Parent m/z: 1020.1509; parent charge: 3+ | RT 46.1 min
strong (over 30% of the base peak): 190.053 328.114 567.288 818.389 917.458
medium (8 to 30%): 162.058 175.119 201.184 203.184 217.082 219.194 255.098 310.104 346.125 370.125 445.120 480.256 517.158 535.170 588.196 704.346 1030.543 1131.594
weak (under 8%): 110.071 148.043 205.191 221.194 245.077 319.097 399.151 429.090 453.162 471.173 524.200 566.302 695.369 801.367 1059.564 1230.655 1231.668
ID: (ac)-M(ox)EDTADGVK(itraq8)M(ox)DAGEVTLVNHSSAFR, high
Mods: acetylation on the N-terminus, oxidation on M1, an iTRAQ 8-plex tag on K9 and oxidation on M10
Formula: C120[13C]7H204N35[15N]O47S2
Explained intensity: 78%
Cleavages seen: 12 of 24
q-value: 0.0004
From protein: SUMO specific peptidase 1 (Senp1, A0A0G2K1R8)
Residues: 33-57
Neutral mass: 3057.431 Da
Order not fixed by the main ion series: D3-T4, A5-E14, S22-F24
Annotated peaks:
y1 175.119
y4 480.256
y5 567.288
y6 704.346
y7 818.389
y8 917.458
y9 1030.543
y10 1131.594
y10^2 566.302
y11 1230.655
b1 190.053
b2 319.097
b4 535.170
y7-17 801.367
b2-64 255.098
b3-64 370.125
b4-64 471.173
b4-18 517.158
b5-18 588.196
a1 162.058
DT internal 217.082
ED internal 245.077
EDT-18 internal 328.114
EDT internal 346.125
K(itraq8)M(ox)D internal 695.369
imm(H) 110.071
y11 13C 1231.668

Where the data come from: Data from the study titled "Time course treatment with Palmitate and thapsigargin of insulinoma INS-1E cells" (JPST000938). Biological source: Rattus rattus. Conditions of this sample: material: INS-1E insulinoma cells; strain: INS-1E. The peptides come from proteins digested with trypsin. Acquired on LTQ Orbitrap Velos with HCD.